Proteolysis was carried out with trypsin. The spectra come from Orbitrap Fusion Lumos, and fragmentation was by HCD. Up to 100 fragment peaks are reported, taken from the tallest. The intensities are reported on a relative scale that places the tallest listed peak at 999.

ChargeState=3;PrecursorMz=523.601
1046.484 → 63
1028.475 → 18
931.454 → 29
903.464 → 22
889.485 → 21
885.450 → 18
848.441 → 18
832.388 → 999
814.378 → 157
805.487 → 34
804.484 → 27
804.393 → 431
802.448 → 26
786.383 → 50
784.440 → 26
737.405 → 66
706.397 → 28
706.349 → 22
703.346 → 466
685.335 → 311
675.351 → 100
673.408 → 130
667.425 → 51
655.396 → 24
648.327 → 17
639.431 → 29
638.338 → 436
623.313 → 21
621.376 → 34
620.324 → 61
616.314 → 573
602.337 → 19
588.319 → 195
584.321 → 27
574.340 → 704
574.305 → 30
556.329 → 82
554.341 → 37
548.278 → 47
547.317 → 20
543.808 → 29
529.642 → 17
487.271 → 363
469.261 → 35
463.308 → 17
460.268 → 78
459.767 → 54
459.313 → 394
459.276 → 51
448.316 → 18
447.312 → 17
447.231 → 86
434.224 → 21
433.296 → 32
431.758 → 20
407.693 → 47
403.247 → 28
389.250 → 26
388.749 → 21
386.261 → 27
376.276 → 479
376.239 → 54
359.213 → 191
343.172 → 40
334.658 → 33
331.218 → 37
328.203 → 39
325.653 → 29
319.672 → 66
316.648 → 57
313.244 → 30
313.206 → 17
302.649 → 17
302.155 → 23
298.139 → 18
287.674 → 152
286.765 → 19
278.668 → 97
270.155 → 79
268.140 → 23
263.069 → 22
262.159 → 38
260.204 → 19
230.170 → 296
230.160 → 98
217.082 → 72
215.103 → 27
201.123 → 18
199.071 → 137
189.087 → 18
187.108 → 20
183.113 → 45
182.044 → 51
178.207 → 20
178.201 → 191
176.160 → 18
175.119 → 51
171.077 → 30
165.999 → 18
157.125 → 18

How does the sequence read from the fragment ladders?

A neutral mass of 1567.781 Da follows from the precursor at m/z 523.601 with charge 3+.

y ions, from the C-terminus, starting at water plus a proton (19.018):
y1 376.276: +357.258 = K(+229.16)
y3 638.338: +262.062 = a gap that may be D + M(+15.99), or M + M (this step gives no order)
y4 737.405: +99.067 = V
Gap between the last y ion and the whole peptide (MH+): 831.38 = an unassigned stretch

From the N-terminus, the b series, with one proton (1.007) as its origin:
b1 359.213: +358.206 = E with the terminal +229.16
b2 487.271: +128.058 = Q
b3 616.314: +129.043 = E
b4 703.346: +87.032 = S
b5 832.388: +129.042 = E
b6 931.454: +99.066 = V
b7 1046.484: +115.030 = D
Last b ion to MH+ minus water: 504.29 = a gap that may be K(+229.16) + M(+15.99) (this step gives no order)

Across the two ladders, b 1046.484 to the complement of y 376.276: 147.04 = M(+15.99)

The matching peptide is [+229.1629]-EQESEVDM[+15.9949]K[+229.1629]; 1567.781 Da is its calculated mass.

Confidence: very strong
Labelled peaks: 187.108 internal VD-CO; 189.087 internal ES-CO; 199.071 internal ES-H2O; 215.103 internal VD; 217.082 internal ES; 230.160 y(2)-CH4SO²⁺; 230.170 cleaved tag; 262.159 y(2)²⁺; 263.069 internal DM[+15.9949]; 287.674 y(3)-CH4SO²⁺; 319.672 y(3)²⁺; 331.218 a(1); 359.213 b(1); 376.276 y(1); 459.276 a(2); 459.313 y(2)-CH4SO; 469.261 b(2)-H2O; 487.271 b(2); 574.340 y(3)-CH4SO; 588.319 a(3); 616.314 b(3); 620.324 y(3)-H2O; 638.338 y(3); 673.408 y(4)-CH4SO; 675.351 a(4); 685.335 b(4)-H2O; 703.346 b(4); 737.405 y(4); 802.448 y(5)-CH4SO; 804.393 a(5); 814.378 b(5)-H2O; 832.388 b(5); 848.441 y(5)-H2O; 889.485 y(6)-CH4SO; 903.464 a(6); 931.454 b(6); 1028.475 b(7)-H2O; 1046.484 b(7)